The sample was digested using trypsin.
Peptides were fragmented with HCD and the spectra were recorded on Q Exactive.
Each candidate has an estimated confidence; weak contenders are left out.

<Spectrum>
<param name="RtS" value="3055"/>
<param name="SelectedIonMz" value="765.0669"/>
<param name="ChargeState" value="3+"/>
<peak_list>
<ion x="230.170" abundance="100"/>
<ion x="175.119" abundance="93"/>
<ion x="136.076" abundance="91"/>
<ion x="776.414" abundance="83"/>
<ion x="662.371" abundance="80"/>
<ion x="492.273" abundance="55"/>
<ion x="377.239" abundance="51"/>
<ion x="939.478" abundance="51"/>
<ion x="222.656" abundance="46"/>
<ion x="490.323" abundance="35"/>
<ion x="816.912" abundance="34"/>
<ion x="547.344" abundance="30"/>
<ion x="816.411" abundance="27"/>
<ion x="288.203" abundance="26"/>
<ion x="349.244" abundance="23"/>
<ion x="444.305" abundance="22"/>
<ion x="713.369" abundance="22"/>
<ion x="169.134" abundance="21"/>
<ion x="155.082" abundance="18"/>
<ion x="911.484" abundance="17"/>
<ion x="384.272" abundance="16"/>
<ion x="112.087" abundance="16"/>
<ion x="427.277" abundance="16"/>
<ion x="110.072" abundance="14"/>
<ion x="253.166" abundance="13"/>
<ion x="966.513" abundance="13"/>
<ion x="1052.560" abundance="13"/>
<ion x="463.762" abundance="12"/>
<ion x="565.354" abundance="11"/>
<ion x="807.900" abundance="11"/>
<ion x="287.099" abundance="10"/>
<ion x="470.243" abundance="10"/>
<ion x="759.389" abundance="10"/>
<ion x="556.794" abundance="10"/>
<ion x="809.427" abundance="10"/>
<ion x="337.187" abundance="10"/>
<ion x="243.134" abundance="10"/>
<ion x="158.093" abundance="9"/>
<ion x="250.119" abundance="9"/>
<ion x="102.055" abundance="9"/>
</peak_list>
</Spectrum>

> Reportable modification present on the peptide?
Yes. The peptide carries the following: a TMT 6/10/11-plex tag on the N-terminus and deamidation on N4.

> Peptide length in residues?
It contains 18 residues.

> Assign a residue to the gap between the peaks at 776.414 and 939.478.
The peaks are 163.064 apart, matching tyrosine (Y) with residue mass 163.063.

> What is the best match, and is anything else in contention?
[TMT6plex]-FLGN[Deamidated]NYLEEGPVGNDIRR (confidence 99%)

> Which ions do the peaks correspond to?
175.119 = y1 +R | 444.305 = y3 +IR | 222.656 = y3(2+) | 337.187 = y5(2+) +ND | 463.762 = y8(2+) +PVG | 492.273 = y9(2+) +G | 556.794 = y10(2+) +E | 759.389 = y13(2+) +YLE | 816.411 = y14(2+) +N | 377.239 = b1 +[TMT6plex]-F | 490.323 = b2 +L | 547.344 = b3 +G | 662.371 = b4 +N[Deamidated] | 776.414 = b5 +N | 939.478 = b6 +Y | 1052.560 = b7 +L | 158.093 = y1-NH3 | 427.277 = y3-NH3 | 713.369 = y6-NH3 | 966.513 = y9-NH3 | 807.900 = y14-NH3(2+) | 349.244 = a1 | 911.484 = a6 | 155.082 = int GP | 243.134 = int LE | 287.099 = int GN[Deamidated]N | 102.055 = imm E | 112.087 = imm R-NH3 | 136.076 = imm Y | 230.170 = whole tag | 816.912 = y14(2+) M+1

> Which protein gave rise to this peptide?
AMP deaminase 1 (Ampd1, Q3V1D3), residues 698 to 715.

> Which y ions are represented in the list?
y1, y3, y5, y8, y9, y10, y13 and y14.